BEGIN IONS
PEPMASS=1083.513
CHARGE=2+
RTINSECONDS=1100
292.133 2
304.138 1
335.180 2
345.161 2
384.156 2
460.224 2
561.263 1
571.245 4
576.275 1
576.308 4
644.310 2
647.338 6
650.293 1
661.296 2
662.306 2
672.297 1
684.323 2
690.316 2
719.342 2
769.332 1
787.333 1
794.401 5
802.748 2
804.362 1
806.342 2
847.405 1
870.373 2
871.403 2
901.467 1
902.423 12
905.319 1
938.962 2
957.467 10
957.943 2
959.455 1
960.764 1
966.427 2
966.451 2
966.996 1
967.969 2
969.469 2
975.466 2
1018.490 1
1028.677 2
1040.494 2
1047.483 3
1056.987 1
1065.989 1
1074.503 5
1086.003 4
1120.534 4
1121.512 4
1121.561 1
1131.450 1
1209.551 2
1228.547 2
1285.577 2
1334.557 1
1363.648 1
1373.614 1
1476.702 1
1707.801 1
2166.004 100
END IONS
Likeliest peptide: SFGAPTENELYYFASVDGAK
Certainty: 99%
Elemental formula: C99H140N22O33 | Matched intensity: 70% | Order not fixed by the main ion series: S1-F2, E9-L10, S15-K20
Ions assigned:
| m/z | ion |
|---|---|
| 2166.004 | prec |
| 902.423 | y16^2 |
| 957.467 | y9 |
| 647.338 | y7 |
| 794.401 | y8 |
| 1074.503 | prec-H2O^2 |
| 1120.534 | y10 |
| 576.308 | y6 |
| 1209.551 | b11 |
| 460.224 | b5 |
| 690.316 | b7 |
| 966.451 | y18^2 |
| 684.323 | internal-PTENEL |
| 345.161 | b4-H2O |
| 957.943 | y18-NH3^2 |
| 292.133 | b3 |
| 1476.702 | y13 |
| 672.297 | b7-H2O |
| 787.333 | b8-NH3 |
| 804.362 | b8 |
| 561.263 | b6 |

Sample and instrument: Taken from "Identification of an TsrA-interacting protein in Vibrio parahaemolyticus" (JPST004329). Sample conditions: organism: Vibrio parahaemolyticus; strain: RIMD2210633. Digestion was done with trypsin.